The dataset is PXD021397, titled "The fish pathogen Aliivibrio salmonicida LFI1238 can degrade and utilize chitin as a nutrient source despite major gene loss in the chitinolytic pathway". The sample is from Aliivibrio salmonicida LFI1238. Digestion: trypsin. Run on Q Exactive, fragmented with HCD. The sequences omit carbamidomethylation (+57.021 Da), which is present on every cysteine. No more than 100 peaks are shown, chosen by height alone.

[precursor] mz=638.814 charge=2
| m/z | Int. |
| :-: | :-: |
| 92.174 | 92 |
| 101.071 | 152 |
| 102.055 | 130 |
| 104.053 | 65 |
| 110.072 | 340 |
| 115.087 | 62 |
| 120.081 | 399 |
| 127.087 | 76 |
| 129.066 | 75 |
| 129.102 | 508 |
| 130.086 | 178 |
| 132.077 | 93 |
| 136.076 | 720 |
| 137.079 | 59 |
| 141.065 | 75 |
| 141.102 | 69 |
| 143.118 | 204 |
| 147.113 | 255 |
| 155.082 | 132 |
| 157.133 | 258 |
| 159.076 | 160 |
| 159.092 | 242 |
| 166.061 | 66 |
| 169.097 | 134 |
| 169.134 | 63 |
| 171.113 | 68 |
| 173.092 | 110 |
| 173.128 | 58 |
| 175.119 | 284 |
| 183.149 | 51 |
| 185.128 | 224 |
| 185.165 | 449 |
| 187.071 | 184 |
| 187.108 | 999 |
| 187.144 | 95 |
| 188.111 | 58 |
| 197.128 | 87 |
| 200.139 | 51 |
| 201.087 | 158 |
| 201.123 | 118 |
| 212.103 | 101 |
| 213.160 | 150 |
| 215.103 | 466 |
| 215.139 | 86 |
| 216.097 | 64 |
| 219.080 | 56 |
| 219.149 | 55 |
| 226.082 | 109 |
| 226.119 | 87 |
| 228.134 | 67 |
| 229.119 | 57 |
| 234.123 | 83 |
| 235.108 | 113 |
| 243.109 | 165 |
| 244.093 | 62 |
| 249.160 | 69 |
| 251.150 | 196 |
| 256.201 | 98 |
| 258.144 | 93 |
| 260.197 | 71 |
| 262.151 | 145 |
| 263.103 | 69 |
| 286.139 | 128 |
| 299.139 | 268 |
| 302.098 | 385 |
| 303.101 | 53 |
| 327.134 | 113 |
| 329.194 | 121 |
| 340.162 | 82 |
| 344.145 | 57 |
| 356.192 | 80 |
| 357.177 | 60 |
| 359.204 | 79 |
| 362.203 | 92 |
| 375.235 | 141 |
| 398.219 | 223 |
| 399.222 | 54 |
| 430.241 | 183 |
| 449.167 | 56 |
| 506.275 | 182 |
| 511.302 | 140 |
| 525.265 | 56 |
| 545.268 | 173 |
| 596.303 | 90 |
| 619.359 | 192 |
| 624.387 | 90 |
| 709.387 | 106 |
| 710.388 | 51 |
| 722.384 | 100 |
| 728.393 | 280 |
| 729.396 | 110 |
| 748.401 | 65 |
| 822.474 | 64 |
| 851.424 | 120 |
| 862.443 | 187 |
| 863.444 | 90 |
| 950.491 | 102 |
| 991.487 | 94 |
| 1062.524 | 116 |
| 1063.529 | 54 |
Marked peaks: y1 = 175.119, y2 = 262.151, y3 = 375.235, y4 = 506.275, y5 = 619.359, y6 = 748.401, y7 = 862.443, y8 = 991.487, y9 = 1062.524, b2 = 215.103, b3 = 286.139, a2 = 187.108, a3 = 258.144, internal-NEL = 357.177, imm. E = 102.055, imm. M = 104.053, a2 iso1 = 188.111, y7 iso1 = 863.444, y9 iso1 = 1063.529
Sequence: DVAENELMISR
Probability correct: 0.99
Modified residues: none
Elemental formula: C52H89N15O20S
Monoisotopic mass: 1275.6129 Da
Share of listed intensity explained: 24%
Observed mass: 1275.613 Da